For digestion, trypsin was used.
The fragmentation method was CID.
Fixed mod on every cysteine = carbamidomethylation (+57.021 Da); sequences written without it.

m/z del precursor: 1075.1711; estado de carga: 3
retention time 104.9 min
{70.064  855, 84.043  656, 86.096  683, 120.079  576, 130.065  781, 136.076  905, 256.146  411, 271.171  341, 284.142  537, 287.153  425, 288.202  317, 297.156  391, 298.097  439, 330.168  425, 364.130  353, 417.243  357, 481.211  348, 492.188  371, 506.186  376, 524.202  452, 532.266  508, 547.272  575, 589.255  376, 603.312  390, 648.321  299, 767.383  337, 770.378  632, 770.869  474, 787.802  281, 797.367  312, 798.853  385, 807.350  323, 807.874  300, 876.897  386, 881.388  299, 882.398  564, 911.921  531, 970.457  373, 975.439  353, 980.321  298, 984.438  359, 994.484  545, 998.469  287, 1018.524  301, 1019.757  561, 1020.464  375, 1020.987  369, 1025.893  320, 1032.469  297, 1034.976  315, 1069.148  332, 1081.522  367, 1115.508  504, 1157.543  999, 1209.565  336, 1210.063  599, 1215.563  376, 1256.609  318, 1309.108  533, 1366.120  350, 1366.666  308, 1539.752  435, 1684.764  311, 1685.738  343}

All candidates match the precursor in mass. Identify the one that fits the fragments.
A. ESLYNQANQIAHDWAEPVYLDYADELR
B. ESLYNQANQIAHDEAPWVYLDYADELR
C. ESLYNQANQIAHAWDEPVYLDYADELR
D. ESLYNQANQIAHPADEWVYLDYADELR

B = ESLYNQANQIAHDEAPWVYLDYADELR. A count of matched b and y ions gives 14 for A, 18 for B, 14 for C and 14 for D.

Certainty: firm
Explained peaks:
mz,ion
1157.543,y9
136.076,immonium Y
70.064,immonium P
86.096,immonium L/I
84.043,immonium E-H2O
770.378,y12++
1210.063,y20++ isotope
882.398,b16-H2O++
994.484,y8
1309.108,y22++
532.266,y4
1115.508,b19++
1539.752,y12
330.168,b3
603.312,y5
798.853,b14-NH3++
1215.563,b11-NH3
589.255,b5-H2O
984.438,b17++
417.243,y3
975.439,b17-H2O++
1366.120,y23++
271.171,y2-NH3
1209.565,y20++
1069.148,p-H2O+++
807.350,b14++
1256.609,y10
288.202,y2
797.367,y13-NH3++
1684.764,b15
881.388,y7